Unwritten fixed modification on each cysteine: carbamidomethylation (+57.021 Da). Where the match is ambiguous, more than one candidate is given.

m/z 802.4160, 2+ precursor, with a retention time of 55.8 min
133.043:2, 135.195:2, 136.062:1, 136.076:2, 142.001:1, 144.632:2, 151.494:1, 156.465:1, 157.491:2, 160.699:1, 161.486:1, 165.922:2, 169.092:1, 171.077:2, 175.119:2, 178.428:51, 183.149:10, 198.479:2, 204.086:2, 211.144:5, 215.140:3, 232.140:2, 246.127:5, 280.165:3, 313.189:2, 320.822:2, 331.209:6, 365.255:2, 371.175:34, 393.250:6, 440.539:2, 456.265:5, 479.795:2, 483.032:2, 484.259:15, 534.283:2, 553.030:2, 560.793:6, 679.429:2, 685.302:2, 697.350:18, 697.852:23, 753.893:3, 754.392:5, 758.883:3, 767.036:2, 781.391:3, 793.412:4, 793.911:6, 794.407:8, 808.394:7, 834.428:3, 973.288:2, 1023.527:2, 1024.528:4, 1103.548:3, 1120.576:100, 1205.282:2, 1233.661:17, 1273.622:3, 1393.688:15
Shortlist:
- PICLPSKNYAEVGR, 99%
Mods: only the fixed ones; Elemental formula: C70H114N20O21S; Bonds covered: 9 of 13; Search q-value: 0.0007; Source protein: Haptoglobin-related protein (HPR, P00739); Observed mass: 1602.817 Da; Order not fixed by the main ion series: S6-K7, N8-E11
Assignments: y10 at 1120.58, b3 at 371.18, y12^2+ isotope at 697.85, y12^2+ at 697.35, y11 at 1233.66, y12 at 1393.69, b4 at 484.26, a2 at 183.15, p-NH3^2+ isotope at 794.41, y7 at 808.39, y10^2+ at 560.79, p-NH3^2+ at 793.91, y3 at 331.21, b2 at 211.14, a4 at 456.27, p-H2O^2+ at 793.41, b11 at 1273.62, y10-NH3 at 1103.55, y13^2+ at 753.89, imm(Y) at 136.08, y9 at 1023.53, y1 at 175.12, internal PSK at 313.19, y2 at 232.14, imm(C(cam)) at 133.04

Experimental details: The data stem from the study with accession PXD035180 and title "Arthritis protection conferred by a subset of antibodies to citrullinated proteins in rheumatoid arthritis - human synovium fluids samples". Organism(s): Homo sapiens. Sample conditions: material: synovial fluid, immunoprecipitated; clinical group: rheumatoid arthritis. Digestion protease: trypsin. Tandem mass spectra were obtained on Orbitrap Fusion Lumos by means of HCD fragmentation.